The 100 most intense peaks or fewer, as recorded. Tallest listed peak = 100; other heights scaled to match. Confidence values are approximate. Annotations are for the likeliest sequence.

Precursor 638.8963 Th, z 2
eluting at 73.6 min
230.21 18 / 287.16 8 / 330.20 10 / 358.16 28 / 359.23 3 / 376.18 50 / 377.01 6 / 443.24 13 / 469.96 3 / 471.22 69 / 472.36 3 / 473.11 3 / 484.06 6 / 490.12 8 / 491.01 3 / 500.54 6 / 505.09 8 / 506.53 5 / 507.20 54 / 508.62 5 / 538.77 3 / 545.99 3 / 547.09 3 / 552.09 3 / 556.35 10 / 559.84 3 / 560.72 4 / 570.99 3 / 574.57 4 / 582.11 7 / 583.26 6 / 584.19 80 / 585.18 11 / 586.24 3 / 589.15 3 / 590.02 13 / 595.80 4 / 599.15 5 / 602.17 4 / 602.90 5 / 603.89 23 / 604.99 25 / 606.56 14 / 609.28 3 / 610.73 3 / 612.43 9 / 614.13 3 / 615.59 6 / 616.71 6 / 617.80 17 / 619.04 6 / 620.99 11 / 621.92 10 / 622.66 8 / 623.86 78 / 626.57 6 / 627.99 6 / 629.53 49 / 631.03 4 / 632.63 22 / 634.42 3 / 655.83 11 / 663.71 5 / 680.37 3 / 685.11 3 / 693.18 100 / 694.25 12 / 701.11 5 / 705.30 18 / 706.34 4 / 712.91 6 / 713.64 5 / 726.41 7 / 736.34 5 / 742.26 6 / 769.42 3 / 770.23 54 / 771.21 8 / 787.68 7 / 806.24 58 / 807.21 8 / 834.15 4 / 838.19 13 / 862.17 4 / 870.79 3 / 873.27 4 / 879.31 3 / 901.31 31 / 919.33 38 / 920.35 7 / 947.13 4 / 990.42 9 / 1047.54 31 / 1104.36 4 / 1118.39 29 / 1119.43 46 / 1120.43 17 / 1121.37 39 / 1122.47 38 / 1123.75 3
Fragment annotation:
ion	m/z
y(1)	376.18
y(2)	507.20
y(3)	693.18
y(4)	806.24
y(5)	919.33
y(6)	990.42
b(3)	471.22
b(4)	584.19
b(5)	770.23
b(6)	901.31
y(2)-NH3	490.12
a(2)	330.20
a(3)	443.24
b(2) or y(1)-H2O	358.16
parent-H2O++	629.53
y(1) isotope	377.01
b(3) isotope	472.36
y(2)-NH3 isotope	491.01
b(4) isotope	585.18
y(3) isotope	694.25
b(5) isotope	771.21
y(4) isotope	807.21
y(5) isotope	920.35
Peptide call: [TMT6plex]-GALLWMK[TMT6plex]
Confidence: confident
Lower-ranked matches: nothing close
Modifications: a TMT 6/10/11-plex tag on the N-terminus and a TMT 6/10/11-plex tag on K7
Monoisotopic mass: 1275.7779 Da
Precursor mass error: +0.1 ppm
Matched intensity: 49%
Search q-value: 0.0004

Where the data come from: Sample from Mus musculus. Digestion of the proteins employed trypsin. MS/MS fragmentation: CID. The fragment scans are low resolution (about ±0.5 m/z).